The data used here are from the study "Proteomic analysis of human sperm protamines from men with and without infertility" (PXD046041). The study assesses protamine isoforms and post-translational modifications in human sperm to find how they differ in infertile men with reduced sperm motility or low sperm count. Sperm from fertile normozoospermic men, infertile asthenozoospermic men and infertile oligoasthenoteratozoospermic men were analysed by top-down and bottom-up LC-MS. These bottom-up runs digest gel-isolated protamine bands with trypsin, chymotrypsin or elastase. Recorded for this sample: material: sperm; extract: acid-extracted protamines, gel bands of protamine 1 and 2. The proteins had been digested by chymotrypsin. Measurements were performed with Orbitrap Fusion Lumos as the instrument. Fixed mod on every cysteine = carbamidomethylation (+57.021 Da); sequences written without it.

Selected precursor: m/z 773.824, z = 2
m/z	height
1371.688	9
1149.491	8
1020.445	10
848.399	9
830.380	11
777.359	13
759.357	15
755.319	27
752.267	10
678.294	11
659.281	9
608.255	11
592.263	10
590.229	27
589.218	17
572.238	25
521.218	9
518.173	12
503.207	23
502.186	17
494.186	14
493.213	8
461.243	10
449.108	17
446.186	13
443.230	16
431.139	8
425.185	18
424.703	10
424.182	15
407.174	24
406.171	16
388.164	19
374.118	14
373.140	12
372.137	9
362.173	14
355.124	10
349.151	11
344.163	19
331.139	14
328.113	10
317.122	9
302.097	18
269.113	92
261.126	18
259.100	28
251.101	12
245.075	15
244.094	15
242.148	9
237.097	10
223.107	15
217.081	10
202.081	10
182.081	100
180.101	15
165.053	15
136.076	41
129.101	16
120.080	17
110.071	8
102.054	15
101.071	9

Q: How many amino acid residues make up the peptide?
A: Number of residues: 14.

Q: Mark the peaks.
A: 102.05 E immonium | 136.08 Y immonium | 182.08 y(1) | 244.09 int. AGD | 251.10 y(2)-H2O | 261.13 b(2) | 269.11 y(2) | 302.10 int. GDE | 344.16 b(3)-H2O | 362.17 b(3) | 374.12 int. DEE | 388.16 int. GCVA | 431.14 int. GDEE | 443.23 b(4)-H2O | 461.24 b(4) | 678.29 b(6) | 752.27 y(7)-H2O | 759.36 b(7)-H2O | 777.36 b(7) | 830.38 b(8)-H2O | 848.40 b(8) | 1020.45 b(10) | 1149.49 b(11)

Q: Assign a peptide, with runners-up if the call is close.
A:
* IM(+15.99)TVGCVAGDEESY [99%]

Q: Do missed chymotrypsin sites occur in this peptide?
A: There are none.